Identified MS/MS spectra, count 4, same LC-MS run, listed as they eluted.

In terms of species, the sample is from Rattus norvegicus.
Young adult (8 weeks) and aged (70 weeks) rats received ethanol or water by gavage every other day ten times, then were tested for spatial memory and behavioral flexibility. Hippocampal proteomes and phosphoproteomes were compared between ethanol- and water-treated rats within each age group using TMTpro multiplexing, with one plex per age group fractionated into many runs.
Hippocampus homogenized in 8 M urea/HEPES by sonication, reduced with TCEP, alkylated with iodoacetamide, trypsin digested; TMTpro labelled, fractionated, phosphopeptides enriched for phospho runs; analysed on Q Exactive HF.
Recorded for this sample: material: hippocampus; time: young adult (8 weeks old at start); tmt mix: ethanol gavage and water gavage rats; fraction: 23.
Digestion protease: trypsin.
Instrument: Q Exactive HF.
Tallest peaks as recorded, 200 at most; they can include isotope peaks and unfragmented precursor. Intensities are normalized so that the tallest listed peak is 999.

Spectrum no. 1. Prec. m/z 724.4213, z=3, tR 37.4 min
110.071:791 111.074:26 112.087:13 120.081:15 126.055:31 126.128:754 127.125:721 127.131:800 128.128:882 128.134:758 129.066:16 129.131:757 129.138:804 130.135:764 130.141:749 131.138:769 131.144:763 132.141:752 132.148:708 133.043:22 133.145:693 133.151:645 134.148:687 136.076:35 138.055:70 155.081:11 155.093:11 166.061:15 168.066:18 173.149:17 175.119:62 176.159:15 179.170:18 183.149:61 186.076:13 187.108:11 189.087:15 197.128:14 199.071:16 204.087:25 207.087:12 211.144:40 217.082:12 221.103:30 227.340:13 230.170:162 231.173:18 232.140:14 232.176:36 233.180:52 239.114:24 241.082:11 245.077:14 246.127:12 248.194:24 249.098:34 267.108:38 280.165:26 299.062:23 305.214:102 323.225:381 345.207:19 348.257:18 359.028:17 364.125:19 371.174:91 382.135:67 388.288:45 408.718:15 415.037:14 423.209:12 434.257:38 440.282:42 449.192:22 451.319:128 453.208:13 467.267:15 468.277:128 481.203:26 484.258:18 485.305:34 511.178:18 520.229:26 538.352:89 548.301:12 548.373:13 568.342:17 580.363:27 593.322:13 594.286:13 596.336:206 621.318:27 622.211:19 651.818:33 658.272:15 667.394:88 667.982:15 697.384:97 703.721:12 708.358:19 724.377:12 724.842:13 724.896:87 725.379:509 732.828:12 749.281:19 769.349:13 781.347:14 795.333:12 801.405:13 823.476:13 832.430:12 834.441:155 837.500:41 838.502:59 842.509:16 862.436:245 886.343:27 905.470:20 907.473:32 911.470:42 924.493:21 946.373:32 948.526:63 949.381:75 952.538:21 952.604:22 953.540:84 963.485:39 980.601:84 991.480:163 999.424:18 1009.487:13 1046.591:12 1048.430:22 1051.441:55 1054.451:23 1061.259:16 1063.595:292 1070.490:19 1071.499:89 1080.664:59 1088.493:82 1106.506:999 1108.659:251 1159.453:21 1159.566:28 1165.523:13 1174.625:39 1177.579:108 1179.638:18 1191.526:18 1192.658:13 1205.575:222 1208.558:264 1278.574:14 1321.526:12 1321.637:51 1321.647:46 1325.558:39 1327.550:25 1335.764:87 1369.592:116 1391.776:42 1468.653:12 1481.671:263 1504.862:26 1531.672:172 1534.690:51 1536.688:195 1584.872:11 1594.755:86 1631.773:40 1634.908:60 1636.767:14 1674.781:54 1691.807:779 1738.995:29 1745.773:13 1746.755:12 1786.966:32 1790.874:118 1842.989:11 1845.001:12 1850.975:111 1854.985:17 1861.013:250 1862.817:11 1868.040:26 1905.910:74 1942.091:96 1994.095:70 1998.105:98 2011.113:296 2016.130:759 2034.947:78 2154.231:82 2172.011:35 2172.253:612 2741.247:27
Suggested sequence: (+304.21)-ENK(+304.21)QPEGLESK(+304.21)
Reliability: 0.90
Also possible: nothing close
Precursor error: +0.2 ppm; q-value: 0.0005
Ions assigned: 128.128: reporter ion | 129.138: reporter ion | 127.131: reporter ion | 131.138: reporter ion | 130.135: reporter ion | 131.144: reporter ion | 128.134: reporter ion | 129.131: reporter ion | 126.128: reporter ion | 132.141: reporter ion | 130.141: reporter ion | 127.125: reporter ion | 132.148: reporter ion | 133.145: reporter ion | 134.148: reporter ion | 133.151: reporter ion | 1063.595: y7 | 1108.659: b4 | 596.336: y8++ | 451.319: y1 | 305.214: cleaved tag | 538.352: y2 | 667.394: y3 | 980.601: b3 | 948.526: y6-H2O | 1080.664: a4 | 1391.776: b7 | 837.500: y5 | 1174.625: y8-NH3 | 434.257: b1 | 1504.862: b8 | 952.604: a3 | 548.301: b2

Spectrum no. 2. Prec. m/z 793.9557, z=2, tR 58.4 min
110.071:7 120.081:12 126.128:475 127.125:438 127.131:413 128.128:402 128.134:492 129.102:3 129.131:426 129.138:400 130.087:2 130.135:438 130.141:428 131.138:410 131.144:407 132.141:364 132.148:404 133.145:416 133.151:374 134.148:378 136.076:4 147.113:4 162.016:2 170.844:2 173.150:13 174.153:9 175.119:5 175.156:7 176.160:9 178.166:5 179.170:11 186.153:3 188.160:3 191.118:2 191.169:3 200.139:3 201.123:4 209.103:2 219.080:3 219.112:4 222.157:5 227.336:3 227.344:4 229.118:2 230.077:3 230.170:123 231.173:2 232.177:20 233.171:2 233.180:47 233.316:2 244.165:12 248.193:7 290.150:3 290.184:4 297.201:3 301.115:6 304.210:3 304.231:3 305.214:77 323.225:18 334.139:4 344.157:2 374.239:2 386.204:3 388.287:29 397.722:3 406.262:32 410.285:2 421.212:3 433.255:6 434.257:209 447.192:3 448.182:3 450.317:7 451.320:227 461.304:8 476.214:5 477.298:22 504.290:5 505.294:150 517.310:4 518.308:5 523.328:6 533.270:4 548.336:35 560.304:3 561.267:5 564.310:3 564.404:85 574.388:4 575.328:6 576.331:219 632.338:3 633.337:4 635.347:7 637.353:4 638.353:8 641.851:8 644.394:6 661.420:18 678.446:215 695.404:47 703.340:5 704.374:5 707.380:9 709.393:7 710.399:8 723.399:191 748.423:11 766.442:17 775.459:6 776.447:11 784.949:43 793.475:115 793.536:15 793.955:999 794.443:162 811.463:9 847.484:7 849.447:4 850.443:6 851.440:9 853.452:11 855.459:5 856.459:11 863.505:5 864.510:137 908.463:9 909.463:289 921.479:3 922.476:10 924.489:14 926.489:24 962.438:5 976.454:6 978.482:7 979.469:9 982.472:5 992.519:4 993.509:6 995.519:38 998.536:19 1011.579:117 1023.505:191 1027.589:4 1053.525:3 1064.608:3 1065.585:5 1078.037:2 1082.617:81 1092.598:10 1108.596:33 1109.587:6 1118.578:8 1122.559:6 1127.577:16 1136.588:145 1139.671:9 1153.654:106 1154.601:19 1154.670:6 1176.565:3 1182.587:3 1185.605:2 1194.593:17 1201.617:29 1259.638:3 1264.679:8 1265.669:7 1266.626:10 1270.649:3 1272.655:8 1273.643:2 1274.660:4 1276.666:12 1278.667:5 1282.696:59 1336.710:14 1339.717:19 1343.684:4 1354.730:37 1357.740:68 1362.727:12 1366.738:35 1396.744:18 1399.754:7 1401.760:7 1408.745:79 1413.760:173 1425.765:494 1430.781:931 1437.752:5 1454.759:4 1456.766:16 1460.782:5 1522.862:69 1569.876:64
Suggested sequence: (+304.21)-EAAFADNLK(+304.21)
Reliability: 0.99
Also possible: nothing close
Precursor error: +0.5 ppm; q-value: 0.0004
Ions assigned: 793.955: prec++ | 128.134: reporter ion | 126.128: reporter ion | 130.135: reporter ion | 127.125: reporter ion | 130.141: reporter ion | 129.131: reporter ion | 133.145: reporter ion | 127.131: reporter ion | 131.138: reporter ion | 131.144: reporter ion | 132.148: reporter ion | 128.128: reporter ion | 129.138: reporter ion | 134.148: reporter ion | 133.151: reporter ion | 132.141: reporter ion | 909.463: b6 | 451.320: y1 | 576.331: b3 | 678.446: y3 | 434.257: b1 | 1023.505: b7 | 723.399: b4 | 505.294: b2 | 1136.588: b8 | 864.510: y5 | 1011.579: y6 | 1153.654: y8 | 564.404: y2 | 1082.617: y7 | 305.214: cleaved tag | 695.404: a4 | 784.949: prec-H2O++ | 548.336: a3 | 1108.596: a8 | 406.262: a1 | 477.298: a2 | 661.420: y3-NH3 | 120.081: imm. F | 776.447: y4-NH3 | 1118.578: b8-H2O | 847.484: y5-NH3 | 775.459: y4-H2O | 301.115: internal ADN | 1065.585: y7-NH3 | 219.112: internal AF | 334.139: internal FAD | 448.182: internal FADN | 1064.608: y7-H2O | 290.150: internal AAF | 230.077: internal DN | 191.118: internal AF-CO

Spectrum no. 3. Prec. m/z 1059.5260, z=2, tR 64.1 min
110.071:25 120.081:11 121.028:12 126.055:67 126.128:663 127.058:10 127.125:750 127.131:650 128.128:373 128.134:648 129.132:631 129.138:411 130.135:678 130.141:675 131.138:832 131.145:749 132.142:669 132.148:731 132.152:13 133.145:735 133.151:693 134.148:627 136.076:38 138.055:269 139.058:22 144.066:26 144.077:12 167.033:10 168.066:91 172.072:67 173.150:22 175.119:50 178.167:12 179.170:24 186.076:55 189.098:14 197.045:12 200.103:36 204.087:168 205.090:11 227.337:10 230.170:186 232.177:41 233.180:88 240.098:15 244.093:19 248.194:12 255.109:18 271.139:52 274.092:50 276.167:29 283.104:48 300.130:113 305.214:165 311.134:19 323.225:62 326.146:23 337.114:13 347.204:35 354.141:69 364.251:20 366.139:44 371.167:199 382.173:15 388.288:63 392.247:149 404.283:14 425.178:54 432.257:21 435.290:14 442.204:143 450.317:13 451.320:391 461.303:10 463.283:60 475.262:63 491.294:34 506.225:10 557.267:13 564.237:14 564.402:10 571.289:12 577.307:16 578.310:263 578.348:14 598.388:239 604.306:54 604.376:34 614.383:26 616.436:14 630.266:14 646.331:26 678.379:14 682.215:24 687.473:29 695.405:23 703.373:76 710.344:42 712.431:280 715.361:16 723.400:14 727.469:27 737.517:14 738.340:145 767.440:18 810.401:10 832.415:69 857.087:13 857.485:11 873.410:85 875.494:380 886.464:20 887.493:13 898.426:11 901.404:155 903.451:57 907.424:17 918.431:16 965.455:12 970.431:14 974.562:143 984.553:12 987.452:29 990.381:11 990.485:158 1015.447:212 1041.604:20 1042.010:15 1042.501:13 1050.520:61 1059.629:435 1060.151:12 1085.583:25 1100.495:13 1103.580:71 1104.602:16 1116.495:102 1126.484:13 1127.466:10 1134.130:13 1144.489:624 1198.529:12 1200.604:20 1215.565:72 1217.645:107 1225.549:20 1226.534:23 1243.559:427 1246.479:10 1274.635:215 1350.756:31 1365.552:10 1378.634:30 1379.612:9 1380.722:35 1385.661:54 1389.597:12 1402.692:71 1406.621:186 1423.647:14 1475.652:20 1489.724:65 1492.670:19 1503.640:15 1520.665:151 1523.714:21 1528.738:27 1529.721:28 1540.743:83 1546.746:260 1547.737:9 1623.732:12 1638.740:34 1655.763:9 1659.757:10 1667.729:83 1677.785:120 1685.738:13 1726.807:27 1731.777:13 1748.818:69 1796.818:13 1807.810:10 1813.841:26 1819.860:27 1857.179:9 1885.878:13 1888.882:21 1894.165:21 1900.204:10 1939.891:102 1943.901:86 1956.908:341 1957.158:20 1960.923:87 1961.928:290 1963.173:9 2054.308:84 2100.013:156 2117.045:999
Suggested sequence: (+304.21)-SADC(+57.02)YNEVYNFK(+304.21)
Reliability: 0.99
Also possible: nothing close
Precursor error: -0.5 ppm; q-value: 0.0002
Ions assigned: 131.138: reporter ion | 127.125: reporter ion | 131.145: reporter ion | 133.145: reporter ion | 132.148: reporter ion | 133.151: reporter ion | 130.135: reporter ion | 130.141: reporter ion | 132.142: reporter ion | 126.128: reporter ion | 127.131: reporter ion | 128.134: reporter ion | 129.132: reporter ion | 134.148: reporter ion | 1144.489: b7 | 1243.559: b8 | 129.138: reporter ion | 451.320: y1 | 875.494: y4 | 128.128: reporter ion | 712.431: y3 | 578.310: b3 | 598.388: y2 | 1015.447: b6 | 1406.621: b9 | 305.214: cleaved tag | 901.404: b5 | 1520.665: b10 | 392.247: b1 | 738.340: b4 | 974.562: y5 | 1217.645: y7 | 1116.495: a7 | 873.410: a5 | 1540.743: y9 | 1667.729: b11 | 1215.565: a8 | 1050.520: prec-H2O++ | 463.283: b2 | 710.344: a4 | 136.076: imm. Y | 1380.722: y8 | 1638.740: y10-NH3 | 1378.634: a9 | 987.452: a6 | 1726.807: y11 | 695.405: y3-NH3 | 1226.534: b8-NH3 | 1523.714: y9-NH3 | 364.251: a1 | 1225.549: b8-H2O | 1492.670: a10 | 1503.640: b10-NH3 | 435.290: a2 | 1126.484: b7-H2O | 132.152: reporter ion | 1389.597: b9-NH3 | 120.081: imm. F | 857.485: y4-H2O | 1127.466: b7-NH3 | 506.225: internal YNEV | 1655.763: y10

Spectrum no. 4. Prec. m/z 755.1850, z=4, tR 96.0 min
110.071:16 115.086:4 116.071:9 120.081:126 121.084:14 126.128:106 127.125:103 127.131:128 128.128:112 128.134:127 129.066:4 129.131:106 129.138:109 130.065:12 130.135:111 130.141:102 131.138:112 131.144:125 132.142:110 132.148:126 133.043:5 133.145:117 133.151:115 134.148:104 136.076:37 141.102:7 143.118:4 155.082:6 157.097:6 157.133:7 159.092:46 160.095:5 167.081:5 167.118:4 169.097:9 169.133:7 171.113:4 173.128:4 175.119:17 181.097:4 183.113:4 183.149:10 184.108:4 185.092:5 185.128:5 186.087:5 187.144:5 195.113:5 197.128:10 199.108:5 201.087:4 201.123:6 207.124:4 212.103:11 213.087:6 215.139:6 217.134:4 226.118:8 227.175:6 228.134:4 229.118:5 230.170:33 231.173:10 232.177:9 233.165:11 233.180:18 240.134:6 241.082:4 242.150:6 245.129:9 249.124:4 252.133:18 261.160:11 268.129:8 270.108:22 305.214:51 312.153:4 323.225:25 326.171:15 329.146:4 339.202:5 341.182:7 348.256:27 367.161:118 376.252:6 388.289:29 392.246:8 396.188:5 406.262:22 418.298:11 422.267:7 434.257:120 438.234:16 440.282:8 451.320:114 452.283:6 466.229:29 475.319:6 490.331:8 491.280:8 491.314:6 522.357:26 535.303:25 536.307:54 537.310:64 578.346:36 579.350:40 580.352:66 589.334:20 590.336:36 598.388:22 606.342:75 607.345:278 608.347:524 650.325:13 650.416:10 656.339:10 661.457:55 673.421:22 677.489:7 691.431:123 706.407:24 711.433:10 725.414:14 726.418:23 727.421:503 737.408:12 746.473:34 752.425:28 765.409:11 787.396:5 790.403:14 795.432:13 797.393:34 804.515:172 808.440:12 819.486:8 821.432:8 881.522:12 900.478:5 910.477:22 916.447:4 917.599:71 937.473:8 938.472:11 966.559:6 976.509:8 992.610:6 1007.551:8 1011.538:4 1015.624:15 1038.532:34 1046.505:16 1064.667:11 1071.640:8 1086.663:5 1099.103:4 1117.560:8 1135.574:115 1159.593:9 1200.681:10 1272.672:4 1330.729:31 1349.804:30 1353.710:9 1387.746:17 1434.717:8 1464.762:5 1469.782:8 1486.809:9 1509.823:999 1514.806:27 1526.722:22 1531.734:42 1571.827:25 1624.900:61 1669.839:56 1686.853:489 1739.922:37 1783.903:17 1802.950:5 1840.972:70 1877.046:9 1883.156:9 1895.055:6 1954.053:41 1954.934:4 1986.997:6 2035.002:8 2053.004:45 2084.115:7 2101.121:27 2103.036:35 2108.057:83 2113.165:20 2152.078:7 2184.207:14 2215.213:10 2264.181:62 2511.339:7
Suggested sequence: (+304.21)-SVSLIIFLTDGK(+304.21)PTFGETNTLR
Reliability: 0.99
Also possible: nothing close
Precursor error: +0.5 ppm; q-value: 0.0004
Ions assigned: 804.515: b5 | 127.131: reporter ion | 128.134: reporter ion | 120.081: imm. F | 132.148: reporter ion | 131.144: reporter ion | 691.431: b4 | 133.145: reporter ion | 1135.574: y10 | 133.151: reporter ion | 128.128: reporter ion | 131.138: reporter ion | 130.135: reporter ion | 132.142: reporter ion | 129.138: reporter ion | 129.131: reporter ion | 126.128: reporter ion | 134.148: reporter ion | 127.125: reporter ion | 130.141: reporter ion | 917.599: b6 | 1840.972: y14 | 1624.900: y12 | 305.214: cleaved tag | 1954.053: y15 | 1739.922: y13 | 578.346: b3 | 2101.121: y16 | 673.421: b4-H2O | 175.119: y1 | 790.403: y7 | 121.084: imm. F iso1 | 1064.667: b7 | 1883.156: b12 | 392.246: b1 | 1117.560: y10-H2O | 937.473: y8 | 2084.115: y16-NH3 | 491.314: b2 | 1099.103: y17-NH3++